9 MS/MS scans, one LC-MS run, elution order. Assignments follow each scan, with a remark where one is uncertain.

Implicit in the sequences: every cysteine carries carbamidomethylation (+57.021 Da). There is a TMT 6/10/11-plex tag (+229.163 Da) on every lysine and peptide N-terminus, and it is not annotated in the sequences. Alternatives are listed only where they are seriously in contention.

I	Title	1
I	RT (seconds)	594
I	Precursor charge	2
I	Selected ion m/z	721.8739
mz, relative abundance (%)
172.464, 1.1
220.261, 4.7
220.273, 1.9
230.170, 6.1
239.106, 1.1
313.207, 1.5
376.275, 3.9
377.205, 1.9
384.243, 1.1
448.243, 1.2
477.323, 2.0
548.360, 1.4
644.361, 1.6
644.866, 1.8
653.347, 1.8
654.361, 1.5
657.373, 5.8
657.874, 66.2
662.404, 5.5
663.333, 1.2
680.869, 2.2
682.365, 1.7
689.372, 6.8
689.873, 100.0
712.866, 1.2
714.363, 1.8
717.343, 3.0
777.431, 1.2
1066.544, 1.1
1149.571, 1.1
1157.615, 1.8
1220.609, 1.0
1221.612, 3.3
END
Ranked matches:
#1 M(ox)AAM(ox)DNATK - probable, 90%
Formula: C53[13C]8H105N13[15N]2O20S2; Mass error: +1.5 ppm; Explained intensity: 54%; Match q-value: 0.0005; Protein match: ATP synthase gamma chain (atpG, A0A6P1ZK43); Protein positions: 250-258
Peak assignments:
230.170 cleaved tag
376.275 y(1)
377.205 b(1)
384.243 b(2)-CH4SO
448.243 b(2)
477.323 y(2)
548.360 y(3)
662.404 y(4)
689.873 prec-CH4SO++
712.866 prec-H2O++
717.343 b(5)-CH4SO
777.431 y(5)
1066.544 y(8)

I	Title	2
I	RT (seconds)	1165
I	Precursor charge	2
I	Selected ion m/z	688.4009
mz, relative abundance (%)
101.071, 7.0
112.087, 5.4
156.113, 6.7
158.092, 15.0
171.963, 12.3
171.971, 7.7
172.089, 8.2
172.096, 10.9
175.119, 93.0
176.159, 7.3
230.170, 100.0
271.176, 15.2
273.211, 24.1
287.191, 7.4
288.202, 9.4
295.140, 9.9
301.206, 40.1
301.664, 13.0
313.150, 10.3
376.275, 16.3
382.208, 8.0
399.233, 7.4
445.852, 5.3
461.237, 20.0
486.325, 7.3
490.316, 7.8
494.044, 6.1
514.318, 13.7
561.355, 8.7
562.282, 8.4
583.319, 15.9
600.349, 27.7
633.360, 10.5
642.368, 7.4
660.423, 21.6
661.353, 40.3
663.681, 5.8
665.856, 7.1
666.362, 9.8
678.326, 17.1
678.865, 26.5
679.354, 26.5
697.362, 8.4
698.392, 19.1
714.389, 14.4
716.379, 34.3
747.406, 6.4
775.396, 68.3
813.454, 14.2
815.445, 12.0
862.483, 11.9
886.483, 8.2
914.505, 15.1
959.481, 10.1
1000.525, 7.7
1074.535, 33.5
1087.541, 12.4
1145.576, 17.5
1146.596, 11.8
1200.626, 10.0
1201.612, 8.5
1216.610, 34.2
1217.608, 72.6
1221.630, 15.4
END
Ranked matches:
#1 GAGVSDVANK - probable, 90%
Formula: C53[13C]8H104N14[15N]2O19; Mass error: -0.0 ppm; Explained intensity: 22%; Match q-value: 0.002
Peak assignments:
230.170 cleaved tag
287.191 b(1)
376.275 y(1)
486.325 a(4)
490.316 y(2)
514.318 b(4)
561.355 y(3)
660.423 y(4)
716.379 b(6)
815.445 b(7)
862.483 y(6)
886.483 b(8)
1000.525 b(9)
Likely co-fragmented peptide: ACTVNPSQIR, 2+, precursor 687.87. Ions: y(1) 175.119, y(2) 288.202, b(2) 461.237, b(3) 562.282, y(5) 600.349, b(4) 661.353, y(6) 714.389, b(5) 775.396, y(7) 813.454, y(8) 914.505, b(7) 959.481, y(9) 1074.535, b(8) 1087.541, b(9) 1200.626

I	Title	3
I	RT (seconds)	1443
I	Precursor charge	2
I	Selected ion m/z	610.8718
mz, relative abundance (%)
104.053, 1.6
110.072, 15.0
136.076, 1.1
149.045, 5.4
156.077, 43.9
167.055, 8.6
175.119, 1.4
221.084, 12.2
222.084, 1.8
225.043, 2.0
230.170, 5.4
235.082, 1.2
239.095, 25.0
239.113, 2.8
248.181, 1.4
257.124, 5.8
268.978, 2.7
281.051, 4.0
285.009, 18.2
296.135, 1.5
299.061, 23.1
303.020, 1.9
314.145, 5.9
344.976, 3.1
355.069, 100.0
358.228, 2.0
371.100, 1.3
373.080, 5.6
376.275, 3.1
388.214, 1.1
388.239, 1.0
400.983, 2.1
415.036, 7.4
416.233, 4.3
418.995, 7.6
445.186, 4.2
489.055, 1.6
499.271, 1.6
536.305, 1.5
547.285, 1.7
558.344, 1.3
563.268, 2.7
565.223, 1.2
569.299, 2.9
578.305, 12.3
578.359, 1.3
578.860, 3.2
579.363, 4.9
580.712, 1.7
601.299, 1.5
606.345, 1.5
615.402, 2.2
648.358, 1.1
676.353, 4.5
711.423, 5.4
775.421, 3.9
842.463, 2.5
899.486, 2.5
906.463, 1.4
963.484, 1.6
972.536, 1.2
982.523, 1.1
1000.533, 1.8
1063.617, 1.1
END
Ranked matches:
#1 QFTPAAK - likely, 80%
Peak assignments:
230.170 cleaved tag
358.228 b(1)
376.275 y(1)
578.359 a(3)
606.345 b(3)
615.402 y(4)

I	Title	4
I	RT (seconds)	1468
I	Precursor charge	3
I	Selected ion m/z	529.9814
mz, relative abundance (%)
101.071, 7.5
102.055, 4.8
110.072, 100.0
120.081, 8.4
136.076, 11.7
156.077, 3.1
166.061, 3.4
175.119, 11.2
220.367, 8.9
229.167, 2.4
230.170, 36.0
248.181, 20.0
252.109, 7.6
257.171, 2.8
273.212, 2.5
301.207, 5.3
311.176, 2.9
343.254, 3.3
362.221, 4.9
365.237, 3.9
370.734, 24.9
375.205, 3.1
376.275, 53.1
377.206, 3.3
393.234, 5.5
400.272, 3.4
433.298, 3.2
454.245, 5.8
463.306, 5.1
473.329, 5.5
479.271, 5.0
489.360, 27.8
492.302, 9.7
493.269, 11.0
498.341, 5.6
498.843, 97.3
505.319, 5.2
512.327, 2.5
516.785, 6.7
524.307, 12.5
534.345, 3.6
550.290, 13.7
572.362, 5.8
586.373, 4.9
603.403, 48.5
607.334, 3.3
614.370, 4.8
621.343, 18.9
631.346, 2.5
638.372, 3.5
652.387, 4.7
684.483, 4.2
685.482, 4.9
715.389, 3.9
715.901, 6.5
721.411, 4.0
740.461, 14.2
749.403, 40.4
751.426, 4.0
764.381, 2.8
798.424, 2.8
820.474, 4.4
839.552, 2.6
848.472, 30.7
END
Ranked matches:
#1 YVEQVHNLK - confident, 99%
Formula: C67[13C]8H120N16[15N]2O19; Mass error: +2.4 ppm; Explained intensity: 64%; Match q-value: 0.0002; Protein match: Phosphoenolpyruvate synthase (DQK91_06945, A0A6P1ZK04); Protein positions: 946-954
Peak assignments:
101.071 Q immonium
102.055 E immonium
110.072 H immonium
136.076 Y immonium
230.170 cleaved tag
252.109 int(HN)
362.221 y(4)-NH3++
365.237 a(1)
370.734 y(4)++
376.275 y(1)
393.234 b(1)
489.360 y(2)
492.302 b(2)
493.269 b(6)++
524.307 prec-NH3+++
550.290 b(7)++
586.373 y(3)-NH3
603.403 y(3)
621.343 b(3)
721.411 a(4)
740.461 y(4)
749.403 b(4)
820.474 a(5)
848.472 b(5)

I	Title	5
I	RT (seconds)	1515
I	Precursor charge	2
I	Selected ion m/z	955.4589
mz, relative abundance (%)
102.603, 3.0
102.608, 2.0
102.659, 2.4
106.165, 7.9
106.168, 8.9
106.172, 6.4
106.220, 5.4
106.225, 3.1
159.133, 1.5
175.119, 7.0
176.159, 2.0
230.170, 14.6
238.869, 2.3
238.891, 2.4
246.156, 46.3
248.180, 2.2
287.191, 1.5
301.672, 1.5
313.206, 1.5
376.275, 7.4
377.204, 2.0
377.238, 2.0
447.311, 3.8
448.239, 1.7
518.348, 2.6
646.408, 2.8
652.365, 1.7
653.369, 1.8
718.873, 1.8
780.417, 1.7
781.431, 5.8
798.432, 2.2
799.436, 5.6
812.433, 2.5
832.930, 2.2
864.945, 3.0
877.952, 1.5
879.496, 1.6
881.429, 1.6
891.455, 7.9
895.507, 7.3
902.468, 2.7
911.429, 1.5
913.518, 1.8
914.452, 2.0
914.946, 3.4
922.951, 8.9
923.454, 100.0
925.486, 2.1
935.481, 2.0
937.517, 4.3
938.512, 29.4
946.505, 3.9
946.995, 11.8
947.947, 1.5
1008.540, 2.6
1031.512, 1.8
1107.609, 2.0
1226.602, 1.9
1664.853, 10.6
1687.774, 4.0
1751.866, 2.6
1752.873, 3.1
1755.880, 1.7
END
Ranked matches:
#1 M(ox)FCYQCEQAAK - probable, 90%
Formula: C76[13C]8H130N18[15N]2O24S3; Mass error: +4.9 ppm; Explained intensity: 35%; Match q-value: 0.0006
Peak assignments:
230.170 cleaved tag
376.275 y(1)
377.204 b(1)
447.311 y(2)
518.348 y(3)
646.408 y(4)
911.429 b(5)-CH4SO
923.454 prec-CH4SO++
935.481 y(6)
1226.602 y(8)

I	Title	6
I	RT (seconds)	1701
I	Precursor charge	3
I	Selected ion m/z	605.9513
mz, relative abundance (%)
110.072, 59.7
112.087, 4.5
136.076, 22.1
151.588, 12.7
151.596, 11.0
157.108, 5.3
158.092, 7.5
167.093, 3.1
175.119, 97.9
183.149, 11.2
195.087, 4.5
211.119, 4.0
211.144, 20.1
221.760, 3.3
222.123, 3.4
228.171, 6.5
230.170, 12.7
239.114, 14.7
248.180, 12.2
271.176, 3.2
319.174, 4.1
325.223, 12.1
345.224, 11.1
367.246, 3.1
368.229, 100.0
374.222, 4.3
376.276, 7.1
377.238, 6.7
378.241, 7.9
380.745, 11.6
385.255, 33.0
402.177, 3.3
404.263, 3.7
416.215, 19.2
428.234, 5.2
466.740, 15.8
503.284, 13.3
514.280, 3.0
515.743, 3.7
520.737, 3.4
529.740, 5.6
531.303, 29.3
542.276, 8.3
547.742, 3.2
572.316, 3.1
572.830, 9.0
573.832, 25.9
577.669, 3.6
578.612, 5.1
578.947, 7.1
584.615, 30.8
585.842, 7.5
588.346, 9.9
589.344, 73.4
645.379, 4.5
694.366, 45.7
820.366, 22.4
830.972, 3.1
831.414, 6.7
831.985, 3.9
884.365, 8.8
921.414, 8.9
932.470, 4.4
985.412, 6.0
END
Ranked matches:
#1 M(ox)DNYDTHYWGLR - confident, 99%
Formula: C78[13C]4H115N20[15N]O24S; Mass error: +3.9 ppm; Explained intensity: 47%; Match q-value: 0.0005
Peak assignments:
110.072 H immonium
112.087 R-NH3 immonium
136.076 Y immonium
157.108 y(1)-H2O
158.092 y(1)-NH3
175.119 y(1)
230.170 cleaved tag
271.176 y(2)-NH3
345.224 y(3)
402.177 int(THY)
416.215 y(6)++
428.234 b(2)-CH4SO
466.740 y(7)++
514.280 y(4)-NH3
515.743 y(8)-NH3++
531.303 y(4)
542.276 b(3)-CH4SO
584.615 prec-CH4SO+++
694.366 y(5)
820.366 b(5)-CH4SO
884.365 b(5)
921.414 b(6)-CH4SO
932.470 y(7)
985.412 b(6)

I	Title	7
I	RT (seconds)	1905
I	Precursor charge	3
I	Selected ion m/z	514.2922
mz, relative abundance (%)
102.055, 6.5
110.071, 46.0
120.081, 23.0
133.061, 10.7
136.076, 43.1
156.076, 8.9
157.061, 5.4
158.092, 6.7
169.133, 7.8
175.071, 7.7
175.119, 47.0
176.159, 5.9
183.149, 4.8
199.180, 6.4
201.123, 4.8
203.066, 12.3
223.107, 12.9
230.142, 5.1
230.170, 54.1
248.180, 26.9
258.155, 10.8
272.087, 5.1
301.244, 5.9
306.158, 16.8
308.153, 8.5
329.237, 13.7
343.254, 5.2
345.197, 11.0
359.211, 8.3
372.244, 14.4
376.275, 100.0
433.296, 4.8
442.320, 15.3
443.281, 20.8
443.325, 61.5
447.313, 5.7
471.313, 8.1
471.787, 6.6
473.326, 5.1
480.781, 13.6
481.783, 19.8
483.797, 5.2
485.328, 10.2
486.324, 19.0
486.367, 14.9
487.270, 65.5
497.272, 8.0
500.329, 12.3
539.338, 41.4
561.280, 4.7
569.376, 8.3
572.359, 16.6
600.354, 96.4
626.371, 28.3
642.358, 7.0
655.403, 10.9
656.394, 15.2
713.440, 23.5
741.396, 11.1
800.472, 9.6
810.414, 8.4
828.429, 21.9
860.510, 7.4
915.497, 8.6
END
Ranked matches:
#1 EQLLSDSYK - confident, 99%
Formula: C63[13C]8H115N13[15N]2O22; Mass error: -0.2 ppm; Explained intensity: 49%; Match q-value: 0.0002; Protein match: Flagellar hook-associated protein 1 (flgK, A0A6P1ZI35); Protein positions: 136-144
Peak assignments:
102.055 E immonium
136.076 Y immonium
175.071 int(SD-CO)
201.123 int(LS)
203.066 int(SD)
230.170 cleaved tag
359.211 b(1)
376.275 y(1)
487.270 b(2)
539.338 y(2)
572.359 a(3)
600.354 b(3)
626.371 y(3)
713.440 b(4)
741.396 y(4)
800.472 b(5)
810.414 y(5)-H2O
828.429 y(5)
915.497 b(6)

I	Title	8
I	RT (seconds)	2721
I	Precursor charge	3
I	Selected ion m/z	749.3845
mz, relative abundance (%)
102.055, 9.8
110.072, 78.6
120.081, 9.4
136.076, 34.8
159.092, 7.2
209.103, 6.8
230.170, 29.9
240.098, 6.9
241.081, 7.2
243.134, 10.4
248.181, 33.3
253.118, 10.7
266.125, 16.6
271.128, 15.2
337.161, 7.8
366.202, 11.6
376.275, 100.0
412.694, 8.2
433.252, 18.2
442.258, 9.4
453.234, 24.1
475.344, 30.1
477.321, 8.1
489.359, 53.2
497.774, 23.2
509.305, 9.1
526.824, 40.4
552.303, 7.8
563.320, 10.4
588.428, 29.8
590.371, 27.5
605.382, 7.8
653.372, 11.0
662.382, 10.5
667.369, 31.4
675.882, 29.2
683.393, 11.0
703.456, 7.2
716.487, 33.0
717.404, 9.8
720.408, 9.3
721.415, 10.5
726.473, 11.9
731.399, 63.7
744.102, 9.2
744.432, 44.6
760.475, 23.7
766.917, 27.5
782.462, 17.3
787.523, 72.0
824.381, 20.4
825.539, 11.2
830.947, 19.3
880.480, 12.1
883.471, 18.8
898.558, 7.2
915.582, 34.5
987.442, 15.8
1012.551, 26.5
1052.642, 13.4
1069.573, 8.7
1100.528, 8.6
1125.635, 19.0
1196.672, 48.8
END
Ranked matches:
#1 QGFM(ox)DYLEEQGLDVK - confident, 99%
Formula: C94[13C]8H158N20[15N]2O32S; Mass error: -1.1 ppm; Explained intensity: 23%; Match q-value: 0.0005
Peak assignments:
102.055 E immonium
120.081 F immonium
136.076 Y immonium
230.170 cleaved tag
376.275 y(1)
475.344 y(2)
590.371 y(3)
703.456 y(4)
760.475 y(5)
824.381 b(5)
987.442 b(6)
1100.528 b(7)

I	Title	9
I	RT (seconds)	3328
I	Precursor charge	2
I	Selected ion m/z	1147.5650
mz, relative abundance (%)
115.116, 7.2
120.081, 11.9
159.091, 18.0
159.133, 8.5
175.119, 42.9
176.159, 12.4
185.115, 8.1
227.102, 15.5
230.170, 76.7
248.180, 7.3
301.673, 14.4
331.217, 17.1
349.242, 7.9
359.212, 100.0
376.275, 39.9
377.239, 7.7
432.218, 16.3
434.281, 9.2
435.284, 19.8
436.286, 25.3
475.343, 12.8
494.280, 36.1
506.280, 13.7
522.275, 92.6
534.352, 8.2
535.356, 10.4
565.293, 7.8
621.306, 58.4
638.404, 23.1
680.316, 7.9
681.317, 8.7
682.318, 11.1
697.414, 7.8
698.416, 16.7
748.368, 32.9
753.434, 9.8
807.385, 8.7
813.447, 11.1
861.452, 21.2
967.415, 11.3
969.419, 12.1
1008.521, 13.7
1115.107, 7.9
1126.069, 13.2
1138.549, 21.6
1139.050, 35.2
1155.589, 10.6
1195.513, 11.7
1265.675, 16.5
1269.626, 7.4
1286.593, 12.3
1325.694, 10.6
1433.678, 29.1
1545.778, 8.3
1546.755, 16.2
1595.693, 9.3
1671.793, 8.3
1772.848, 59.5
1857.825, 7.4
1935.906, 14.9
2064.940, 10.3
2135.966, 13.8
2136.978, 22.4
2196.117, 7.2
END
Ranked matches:
#1 EYPEIFFNYLSTEQER - confident, 99%
Formula: C103[13C]4H153N22[15N]O33; Mass error: +2.1 ppm; Explained intensity: 55%; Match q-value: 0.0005; Protein match: Choline dehydrogenase (betA, A0ABX6NM91); Protein positions: 403-418
Peak assignments:
120.081 F immonium
175.119 y(1)
227.102 int(PE)
230.170 cleaved tag
331.217 a(1)
359.212 b(1)
432.218 y(3)
494.280 a(2)
522.275 b(2)
748.368 b(4)
861.452 b(5)
1008.521 b(6)
1138.549 prec-H2O++
1139.050 prec-NH3++
1155.589 b(7)
1269.626 b(8)
1286.593 y(10)
1433.678 y(11)
1545.778 b(10)
1546.755 y(12)
1772.848 y(14)
1935.906 y(15)

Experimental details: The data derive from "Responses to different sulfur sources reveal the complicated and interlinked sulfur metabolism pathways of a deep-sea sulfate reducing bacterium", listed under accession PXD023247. In terms of species, the sample is from Oceanidesulfovibrio marinus. Recorded for this sample: run type: fraction series; strain: CS1; material: cells. Protein digestion was performed with trypsin. Spectra were acquired by HCD fragmentation; the instrument was Q Exactive Plus.